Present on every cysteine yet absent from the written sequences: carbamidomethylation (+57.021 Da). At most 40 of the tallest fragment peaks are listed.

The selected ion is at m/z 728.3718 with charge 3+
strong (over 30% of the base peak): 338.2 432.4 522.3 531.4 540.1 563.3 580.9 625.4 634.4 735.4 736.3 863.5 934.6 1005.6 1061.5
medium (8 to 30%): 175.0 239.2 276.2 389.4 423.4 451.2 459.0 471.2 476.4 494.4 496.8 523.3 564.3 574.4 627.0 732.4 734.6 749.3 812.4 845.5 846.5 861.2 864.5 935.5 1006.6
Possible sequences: {"THVLAPDEESVAAQTASSLTR": 0.99}
Mods: none | Chemical formula: C91H151N27O35 | Mass error: +3.2 ppm | Bond coverage: 14 of 20 | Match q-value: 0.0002 | Source protein: N5-carboxyaminoimidazole ribonucleotide synthase (purK, A0A7Y7URT5) | Residues: 31-51 | Stretches of unproven order: T1-H2, P6-E9, A13-Q14, S18-L19
Matched peaks: {"y1": 175.0, "b2": 239.2, "y2": 276.2, "b3": 338.2, "b8++ or y8++": 432.4, "b4": 451.2, "y4": 476.4, "a5 or y10-H2O++": 494.4, "b9++": 496.8, "b5": 522.3, "b5 M+1": 523.3, "b10-H2O++": 531.4, "b10++": 540.1, "y5": 563.3, "y5 M+1": 564.3, "b11-H2O++": 580.9, "b12++": 625.4, "y6": 634.4, "y7": 735.4, "y7 M+1": 736.3, "y8 or b8": 863.5, "y9": 934.6, "y9 M+1": 935.5, "y10": 1005.6, "y10 M+1": 1006.6, "b10-H2O": 1061.5}

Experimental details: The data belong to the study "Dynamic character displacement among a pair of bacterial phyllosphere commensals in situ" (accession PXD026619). Species listed for the study: Rhizobium sp. Leaf68 and Sphingomonas sp. Leaf257. Proteins were subjected to digestion with trypsin. The instrument was Orbitrap Fusion, and the fragmentation method was HCD. The fragment scans are low resolution (about ±0.5 m/z).